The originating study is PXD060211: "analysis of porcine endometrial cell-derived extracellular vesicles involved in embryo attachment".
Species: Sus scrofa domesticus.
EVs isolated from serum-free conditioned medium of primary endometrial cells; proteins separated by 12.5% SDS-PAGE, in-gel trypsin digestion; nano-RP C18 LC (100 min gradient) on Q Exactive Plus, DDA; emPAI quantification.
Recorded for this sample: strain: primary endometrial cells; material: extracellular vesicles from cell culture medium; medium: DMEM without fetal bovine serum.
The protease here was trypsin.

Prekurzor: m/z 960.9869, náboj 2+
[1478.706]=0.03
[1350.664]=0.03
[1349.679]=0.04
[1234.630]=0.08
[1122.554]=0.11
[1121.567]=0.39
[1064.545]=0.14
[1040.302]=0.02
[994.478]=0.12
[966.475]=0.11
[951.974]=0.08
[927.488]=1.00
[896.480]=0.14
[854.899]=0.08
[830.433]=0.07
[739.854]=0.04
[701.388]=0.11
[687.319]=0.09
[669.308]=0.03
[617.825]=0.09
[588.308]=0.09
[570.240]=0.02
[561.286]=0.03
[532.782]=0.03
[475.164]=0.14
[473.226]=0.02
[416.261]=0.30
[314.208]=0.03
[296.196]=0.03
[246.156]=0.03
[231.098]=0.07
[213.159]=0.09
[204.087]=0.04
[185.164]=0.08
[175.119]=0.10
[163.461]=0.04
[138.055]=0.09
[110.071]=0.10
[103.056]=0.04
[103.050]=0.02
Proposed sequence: VLTEEDIGHPEIGDAVAR - 0.99
Chemical formula: C82H133N23O30
Calculated mass: 1919.9589 Da
Precursor error: +0.2 ppm
Explained intensity: 84%
Cleavages seen: 14 of 17
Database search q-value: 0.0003
Neutral mass: 1919.959 Da
Residues the ladder does not order: V1-L2, G13-D14, A15-V16
Peak identities: 927.488: y9+, 1121.567: y11+, 416.261: y4+, 1064.545: y10+, 475.164: internal TEED, 994.478: b9+, 701.388: y7+, 175.119: y1+, 110.071: immonium H, 617.825: y12++, 213.159: b2+, 588.308: y6+, 687.319: b6+, 1234.630: y12+, 854.899: y16++, 185.164: a2+, 951.974: p-H2O++, 231.098: internal TE, 830.433: y8+, 1349.679: y13+, 739.854: y14++, 561.286: y11++, 314.208: b3+, 669.308: b6-H2O+, 246.156: y2+, 1478.706: y14+, 532.782: y10++, 296.196: b3-H2O+, 473.226: internal LTEE